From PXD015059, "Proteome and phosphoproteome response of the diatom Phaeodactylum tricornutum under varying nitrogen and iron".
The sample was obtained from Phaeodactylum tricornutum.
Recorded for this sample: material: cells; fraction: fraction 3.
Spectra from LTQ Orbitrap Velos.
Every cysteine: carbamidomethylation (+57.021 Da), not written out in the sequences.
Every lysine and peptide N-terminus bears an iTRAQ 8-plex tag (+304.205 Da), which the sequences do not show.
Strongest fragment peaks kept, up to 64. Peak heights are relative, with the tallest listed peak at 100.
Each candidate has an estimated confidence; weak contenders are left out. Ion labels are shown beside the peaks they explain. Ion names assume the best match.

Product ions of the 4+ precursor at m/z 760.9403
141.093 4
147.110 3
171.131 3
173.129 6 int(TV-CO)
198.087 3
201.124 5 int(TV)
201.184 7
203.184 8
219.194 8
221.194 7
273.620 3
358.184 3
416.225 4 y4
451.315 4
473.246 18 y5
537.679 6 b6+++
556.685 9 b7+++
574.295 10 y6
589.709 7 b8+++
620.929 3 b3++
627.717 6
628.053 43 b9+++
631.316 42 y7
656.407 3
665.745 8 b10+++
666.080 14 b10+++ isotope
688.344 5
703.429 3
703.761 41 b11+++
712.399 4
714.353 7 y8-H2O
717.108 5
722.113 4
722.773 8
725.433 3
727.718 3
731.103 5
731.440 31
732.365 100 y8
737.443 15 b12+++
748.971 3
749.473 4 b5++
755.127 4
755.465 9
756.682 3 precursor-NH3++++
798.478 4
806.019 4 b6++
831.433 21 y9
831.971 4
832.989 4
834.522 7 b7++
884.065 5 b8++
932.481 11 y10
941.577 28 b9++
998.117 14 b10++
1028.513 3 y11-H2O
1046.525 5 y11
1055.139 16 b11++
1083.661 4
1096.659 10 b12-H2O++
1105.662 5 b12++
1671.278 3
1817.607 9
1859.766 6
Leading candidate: KKAQELGVDLNTVTGTGPSGR, very strong, 99%
Monoisotopic mass: 3039.7445 Da
Precursor error: -4.1 ppm
Backbone bonds with an ion: 14 of 20
Neutral mass: 3039.732 Da